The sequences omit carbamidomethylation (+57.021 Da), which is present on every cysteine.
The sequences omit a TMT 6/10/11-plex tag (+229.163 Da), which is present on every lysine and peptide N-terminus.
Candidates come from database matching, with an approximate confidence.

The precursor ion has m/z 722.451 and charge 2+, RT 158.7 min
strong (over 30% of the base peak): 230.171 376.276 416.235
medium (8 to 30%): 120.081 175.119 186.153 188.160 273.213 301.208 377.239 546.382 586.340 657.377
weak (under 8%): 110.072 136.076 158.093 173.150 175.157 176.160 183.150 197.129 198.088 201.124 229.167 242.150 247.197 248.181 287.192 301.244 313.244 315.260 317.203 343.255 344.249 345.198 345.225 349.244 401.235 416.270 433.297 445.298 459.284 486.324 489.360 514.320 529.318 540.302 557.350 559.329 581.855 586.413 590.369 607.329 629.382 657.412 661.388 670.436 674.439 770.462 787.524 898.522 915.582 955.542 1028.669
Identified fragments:
376.276,y1 +K
489.360,y2 +L
546.382,y3 +G
674.439,y4 +Q
787.524,y5 +L
915.582,y7 +GA
1028.669,y8 +L
301.208,b1 +A
416.235,b2 +D
529.318,b3 +L
586.340,b4 +G
657.377,b5 +A
770.462,b6 +L
898.522,b7 +Q
955.542,b8 +G
657.412,y4-NH3
273.213,a1
629.382,a5
242.150,int LGA
230.171,tag ion
Assignment: ADLGALQGLK
How sure: 0.99
Mods: only the fixed ones
Elemental formula: C59[13C]8H116N14[15N]2O18
Theoretical neutral mass: 1442.8863 Da
Intensity explained: 58%
Bond coverage: 9 of 9
Measured neutral mass: 1442.887 Da

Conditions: Sample: Emiliania huxleyi. Protease: trypsin. Mass spectrometer Q Exactive HF, fragmentation HCD.